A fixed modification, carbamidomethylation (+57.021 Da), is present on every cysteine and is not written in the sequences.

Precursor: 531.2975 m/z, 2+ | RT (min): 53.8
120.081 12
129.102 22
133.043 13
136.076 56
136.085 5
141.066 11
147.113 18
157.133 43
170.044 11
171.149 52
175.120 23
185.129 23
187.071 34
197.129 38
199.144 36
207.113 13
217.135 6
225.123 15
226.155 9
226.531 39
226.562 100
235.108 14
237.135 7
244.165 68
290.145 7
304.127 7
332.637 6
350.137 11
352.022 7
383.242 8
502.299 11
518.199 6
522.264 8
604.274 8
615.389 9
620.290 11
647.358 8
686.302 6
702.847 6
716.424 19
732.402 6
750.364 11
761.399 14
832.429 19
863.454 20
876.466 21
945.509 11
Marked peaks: y1 +K 147.113, y2 +P 244.165, y4 +YD 522.264, y6 +LD 750.364, y7 +I 863.454, b2 +VV 199.144, y1-H2O 129.102, y2-H2O 226.155, a2 171.149, immonium Y 136.076
Ranking:
- VVILDYDPK [confident, 99%]
Chemical formula: C50H80N10O15
Calculated monoisotopic mass: 1060.5805 Da
Precursor mass error: -0.0 ppm
Backbone bonds with an ion: 5 of 8
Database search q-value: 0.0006
Precursor neutral mass: 1060.580 Da

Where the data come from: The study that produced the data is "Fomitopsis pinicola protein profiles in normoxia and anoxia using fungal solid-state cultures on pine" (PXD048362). Organism(s): Fomitopsis pinicola. Protein digestion was performed with trypsin. Measurements were performed with Orbitrap Exploris 480 as the instrument.